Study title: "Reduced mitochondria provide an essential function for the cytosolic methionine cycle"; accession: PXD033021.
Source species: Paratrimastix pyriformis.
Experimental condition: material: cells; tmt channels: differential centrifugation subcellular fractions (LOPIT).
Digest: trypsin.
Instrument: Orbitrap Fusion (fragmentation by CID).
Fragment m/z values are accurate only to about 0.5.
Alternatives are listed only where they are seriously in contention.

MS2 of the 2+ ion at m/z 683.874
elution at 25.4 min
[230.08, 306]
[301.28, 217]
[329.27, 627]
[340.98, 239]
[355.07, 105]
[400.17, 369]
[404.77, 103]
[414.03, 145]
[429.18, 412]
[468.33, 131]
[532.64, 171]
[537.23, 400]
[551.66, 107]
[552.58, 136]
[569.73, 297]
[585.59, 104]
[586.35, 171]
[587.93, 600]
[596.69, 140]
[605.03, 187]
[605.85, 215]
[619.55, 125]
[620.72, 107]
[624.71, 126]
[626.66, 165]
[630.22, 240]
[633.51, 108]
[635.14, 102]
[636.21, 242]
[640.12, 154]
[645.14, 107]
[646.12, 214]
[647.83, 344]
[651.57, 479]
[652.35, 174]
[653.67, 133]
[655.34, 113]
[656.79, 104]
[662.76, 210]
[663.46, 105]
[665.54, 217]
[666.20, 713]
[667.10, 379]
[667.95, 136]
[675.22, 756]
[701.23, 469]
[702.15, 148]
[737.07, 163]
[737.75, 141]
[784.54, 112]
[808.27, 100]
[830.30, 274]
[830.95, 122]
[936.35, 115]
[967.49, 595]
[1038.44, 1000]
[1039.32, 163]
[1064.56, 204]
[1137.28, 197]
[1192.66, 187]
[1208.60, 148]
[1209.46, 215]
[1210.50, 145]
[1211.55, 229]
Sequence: (tmt)-VAHEAAQQQR
Confidence: 99%
Formula: C54[13C]4H96N19[15N]O18
Cleavages seen: 9 of 9
Source protein: Nuclear pore complex protein (PAPYR_4394, A0ABQ8UPK1)
Residues: 1385-1394
Organism: Paratrimastix pyriformis
Precursor neutral mass: 1365.733 Da
Peaks accounted for: 329.27 = b1, 400.17 = b2, 404.77 = b6(2+), 537.23 = b3, 630.22 = y5, 666.20 = b4, 667.10 = b4 iso1, 701.23 = y6, 702.15 = y6 iso1, 808.27 = b6, 830.30 = y7, 936.35 = b7, 967.49 = y8, 1038.44 = y9, 1039.32 = y9 iso1, 1064.56 = b8, 1192.66 = b9